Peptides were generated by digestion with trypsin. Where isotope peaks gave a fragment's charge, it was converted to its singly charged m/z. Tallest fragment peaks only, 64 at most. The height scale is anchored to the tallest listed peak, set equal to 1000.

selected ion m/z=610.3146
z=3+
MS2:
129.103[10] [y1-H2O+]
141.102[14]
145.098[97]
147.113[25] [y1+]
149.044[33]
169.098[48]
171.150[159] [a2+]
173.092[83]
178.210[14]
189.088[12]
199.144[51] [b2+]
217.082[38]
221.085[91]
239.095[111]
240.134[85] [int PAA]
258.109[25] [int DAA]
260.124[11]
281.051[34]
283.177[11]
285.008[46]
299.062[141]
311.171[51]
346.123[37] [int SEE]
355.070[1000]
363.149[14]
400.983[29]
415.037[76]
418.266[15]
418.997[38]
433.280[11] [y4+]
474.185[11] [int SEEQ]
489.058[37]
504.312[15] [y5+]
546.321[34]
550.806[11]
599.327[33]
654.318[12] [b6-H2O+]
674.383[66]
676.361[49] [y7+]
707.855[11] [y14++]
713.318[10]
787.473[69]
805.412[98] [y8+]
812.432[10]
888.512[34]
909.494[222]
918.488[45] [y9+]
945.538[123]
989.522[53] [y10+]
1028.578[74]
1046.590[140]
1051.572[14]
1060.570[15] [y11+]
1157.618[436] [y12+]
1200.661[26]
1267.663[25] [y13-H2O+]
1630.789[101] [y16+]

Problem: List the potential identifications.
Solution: VVSEEQPAAIEGDAASKK (confidence 99%)

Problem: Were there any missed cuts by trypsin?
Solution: 1 skipped, after K17.

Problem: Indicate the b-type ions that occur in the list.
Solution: b2.

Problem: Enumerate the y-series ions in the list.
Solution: y1, y4, y5, y7, y8, y9, y10, y11, y12, y14 and y16.